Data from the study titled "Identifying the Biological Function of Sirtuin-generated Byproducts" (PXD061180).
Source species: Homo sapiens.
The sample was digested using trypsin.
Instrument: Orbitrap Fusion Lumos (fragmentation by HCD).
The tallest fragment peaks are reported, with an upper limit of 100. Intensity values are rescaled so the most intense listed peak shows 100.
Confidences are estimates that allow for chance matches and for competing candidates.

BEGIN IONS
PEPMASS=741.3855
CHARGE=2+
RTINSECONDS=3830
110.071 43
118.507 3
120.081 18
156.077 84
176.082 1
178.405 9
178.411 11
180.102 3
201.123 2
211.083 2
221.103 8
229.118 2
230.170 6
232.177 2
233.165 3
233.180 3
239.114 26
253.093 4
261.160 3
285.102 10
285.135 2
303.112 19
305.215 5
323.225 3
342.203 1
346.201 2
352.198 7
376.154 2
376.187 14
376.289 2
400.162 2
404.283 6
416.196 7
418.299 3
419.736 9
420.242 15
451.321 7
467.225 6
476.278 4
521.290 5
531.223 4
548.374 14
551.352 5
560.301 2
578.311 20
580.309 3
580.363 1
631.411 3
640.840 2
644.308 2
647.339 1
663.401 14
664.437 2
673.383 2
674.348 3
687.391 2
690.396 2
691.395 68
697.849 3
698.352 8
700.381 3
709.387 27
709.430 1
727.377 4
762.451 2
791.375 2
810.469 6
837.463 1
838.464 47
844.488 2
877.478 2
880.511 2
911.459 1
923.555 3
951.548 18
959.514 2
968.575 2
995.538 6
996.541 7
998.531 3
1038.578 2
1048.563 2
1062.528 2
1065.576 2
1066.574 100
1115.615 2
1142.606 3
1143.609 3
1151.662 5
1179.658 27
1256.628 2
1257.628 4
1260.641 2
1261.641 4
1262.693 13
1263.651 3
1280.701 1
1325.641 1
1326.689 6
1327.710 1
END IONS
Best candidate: [TMTpro]-DTGIFLDLM[Oxidation]H
Estimated probability: 99%
Modified residues: a TMTpro tag on the N-terminus and oxidation on M9 | Calculated monoisotopic mass: 1480.7557 Da | Protein match: X-ray repair cross-complementing protein 6 (XRCC6, P12956) | Position in protein: 195-204 | Protein's organism: Homo sapiens | Neutral mass: 1480.756 Da | Residues the ladder does not order: none
Assignments: imm(H) (110.071), imm(F) (120.081), y1 (156.077), int. LD-28 (201.123), int. LD (229.118), int. IF-28 (233.165), y2-64 (239.114), int. IF (261.160), y2-18 (285.102), y2 (303.112), tag ion (305.215), int. LDL (342.203), y3-64 (352.198), int. DLM[Oxidation] (376.154), int. FLD (376.187), y3 (416.196), b1 (420.242), y4-64 (467.225), b2 (521.290), y4 (531.223), b3-18 (560.301), b3 (578.311), y5-64 (580.309), y5 (644.308), a4 (663.401), b4-18 (673.383), b4 (691.395), precursor-64^2+ (709.387), y6-64 (727.377), y6 (791.375), a5 (810.469), b5 (838.464), a6 (923.555), b6 (951.548), y9-64 (998.531), a7 (1038.578), b7-18 (1048.563), y9 (1062.528), b7 (1066.574), a8 (1151.662), b8 (1179.658), b9-64 (1262.693), b9 (1326.689)